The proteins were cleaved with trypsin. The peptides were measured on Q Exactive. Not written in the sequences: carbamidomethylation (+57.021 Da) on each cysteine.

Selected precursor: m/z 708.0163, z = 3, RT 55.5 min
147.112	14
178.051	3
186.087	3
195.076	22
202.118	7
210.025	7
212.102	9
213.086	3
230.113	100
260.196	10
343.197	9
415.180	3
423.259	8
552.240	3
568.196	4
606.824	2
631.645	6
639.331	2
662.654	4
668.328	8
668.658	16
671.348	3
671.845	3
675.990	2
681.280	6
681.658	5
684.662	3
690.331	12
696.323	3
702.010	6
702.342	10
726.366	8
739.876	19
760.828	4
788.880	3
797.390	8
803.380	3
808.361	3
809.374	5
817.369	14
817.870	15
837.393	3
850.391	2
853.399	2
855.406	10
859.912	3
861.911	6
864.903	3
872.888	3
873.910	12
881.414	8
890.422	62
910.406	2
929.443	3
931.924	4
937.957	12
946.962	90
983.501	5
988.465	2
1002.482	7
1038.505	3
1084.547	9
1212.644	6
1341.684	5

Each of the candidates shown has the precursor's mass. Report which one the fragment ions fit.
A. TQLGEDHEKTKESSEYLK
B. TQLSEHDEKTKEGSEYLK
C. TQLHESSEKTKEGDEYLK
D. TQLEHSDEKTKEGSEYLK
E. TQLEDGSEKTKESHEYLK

The answer is A. b and y ions with a match: 22 for A, 12 for B, 12 for C, 12 for D and 11 for E.

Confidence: 0.99
Ions assigned: y1+ = 147.112, y2+ = 260.196, y3+ = 423.259, y5+ = 639.331, y6+ = 726.366, y7+ = 855.406, y8+ = 983.501, y9+ = 1084.547, y10+ = 1212.644, y10++ = 606.824, y11+ = 1341.684, y11++ = 671.348, y12++ = 739.876, y13++ = 797.390, y14++ = 861.911, y15++ = 890.422, y16++ = 946.962, y16+++ = 631.645, b2+ = 230.113, b3+ = 343.197, b15++ = 850.391, b16++ = 931.924, b17++ = 988.465, y7-H2O+ = 837.393, y13-NH3++ = 788.880, y14-NH3++ = 853.399, y15-H2O++ = 881.414, y16-H2O++ = 937.957, y17-NH3++ = 1002.482, b2-H2O+ = 212.102, b2-NH3+ = 213.086, a2+ = 202.118, precursor-H2O+++ = 702.010, precursor-NH3+++ = 702.342, internal LGED = 415.180, y11++ 13C = 671.845